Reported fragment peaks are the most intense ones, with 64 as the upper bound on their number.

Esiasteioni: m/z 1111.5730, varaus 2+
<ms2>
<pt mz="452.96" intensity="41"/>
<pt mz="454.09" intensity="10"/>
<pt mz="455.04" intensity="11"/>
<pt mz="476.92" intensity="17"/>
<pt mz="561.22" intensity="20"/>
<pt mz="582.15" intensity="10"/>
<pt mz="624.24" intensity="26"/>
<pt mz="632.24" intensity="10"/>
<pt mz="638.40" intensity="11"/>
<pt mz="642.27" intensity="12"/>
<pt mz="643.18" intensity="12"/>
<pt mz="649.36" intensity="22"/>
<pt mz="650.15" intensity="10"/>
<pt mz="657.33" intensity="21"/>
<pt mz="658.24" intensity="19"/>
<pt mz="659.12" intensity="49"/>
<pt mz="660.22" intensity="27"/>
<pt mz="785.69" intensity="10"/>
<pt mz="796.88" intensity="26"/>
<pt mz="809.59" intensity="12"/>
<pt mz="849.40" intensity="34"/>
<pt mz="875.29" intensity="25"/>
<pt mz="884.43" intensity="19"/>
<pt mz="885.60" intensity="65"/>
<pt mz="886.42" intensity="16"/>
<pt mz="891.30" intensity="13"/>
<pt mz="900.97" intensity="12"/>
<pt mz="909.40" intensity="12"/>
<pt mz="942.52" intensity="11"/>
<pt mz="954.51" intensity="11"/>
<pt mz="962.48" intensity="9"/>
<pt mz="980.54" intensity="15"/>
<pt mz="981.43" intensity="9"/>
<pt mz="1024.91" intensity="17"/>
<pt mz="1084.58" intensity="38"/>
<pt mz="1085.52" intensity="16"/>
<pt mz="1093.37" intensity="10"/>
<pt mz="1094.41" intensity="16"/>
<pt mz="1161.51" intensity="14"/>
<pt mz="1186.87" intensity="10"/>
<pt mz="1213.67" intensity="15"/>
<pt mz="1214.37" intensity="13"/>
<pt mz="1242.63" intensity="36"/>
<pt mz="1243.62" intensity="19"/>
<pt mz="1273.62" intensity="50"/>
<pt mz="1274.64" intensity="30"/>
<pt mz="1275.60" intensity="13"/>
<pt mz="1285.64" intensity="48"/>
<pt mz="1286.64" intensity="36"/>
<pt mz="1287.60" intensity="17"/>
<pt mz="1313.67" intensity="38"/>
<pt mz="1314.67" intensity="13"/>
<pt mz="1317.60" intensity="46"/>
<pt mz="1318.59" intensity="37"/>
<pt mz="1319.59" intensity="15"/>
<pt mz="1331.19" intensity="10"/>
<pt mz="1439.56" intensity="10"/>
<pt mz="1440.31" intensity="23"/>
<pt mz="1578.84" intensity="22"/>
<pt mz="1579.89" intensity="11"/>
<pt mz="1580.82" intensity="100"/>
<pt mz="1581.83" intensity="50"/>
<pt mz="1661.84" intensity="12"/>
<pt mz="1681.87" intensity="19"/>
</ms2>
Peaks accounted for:
m/z 561.22: y5+
m/z 632.24: y6+ +A
m/z 1084.58: y12+
m/z 1242.63: y14+ +GT
m/z 1313.67: y15+ +A
m/z 657.33: y15++
m/z 1580.82: y18+ +PAV
m/z 1681.87: y19+ +T
m/z 642.27: b9+
m/z 909.40: b12+ +PAV
m/z 980.54: b13+ +A
m/z 1661.84: b22+
m/z 624.24: b9-H2O+
m/z 962.48: b13-H2O+
m/z 981.43: b13+ 13C
m/z 1085.52: y12+ 13C
m/z 1243.62: y14+ 13C
m/z 1314.67: y15+ 13C
m/z 1581.83: y18+ 13C
Putative peptide: GAAGAAAATPAVAGTPAAAAAAPDTTK
Reliability: 90%
Mods: none | Elemental formula: C94H156N28O34 | Calculated mass: 2221.1339 Da | Precursor mass error: -1.1 ppm | Intensity explained: 33% | Cleavages seen: 7 of 26 | Source protein: GB1/RHD3-type G domain-containing protein (CHLRE_08g384200v5, A0A2K3DIA5) | Protein's organism: Chlamydomonas reinhardtii

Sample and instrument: Species: Chlamydomonas reinhardtii. Co-fractionation mass spectrometry (CF-MS) of Chlamydomonas reinhardtii native protein extracts, used to find conserved plant protein complexes. Whole-organism extract of strain UTEX 90 was separated by size exclusion and by ion exchange chromatography. An attempted nuclear extract of the cell-wall-less strain UTEX 2337 was separated by size exclusion. Each fraction was analysed by LC-MS/MS. Recorded for this sample: run type: fraction series; strain: UTEX 2337 (cell wall-less); material: whole cells; extract: nuclear extract (CelLytic PN kit); method: size exclusion fractionation (BioSep-SEC-s4000), Orbitrap Fusion; fraction: 14. Proteins were subjected to digestion with trypsin. Fragment tolerance: 0.5 m/z.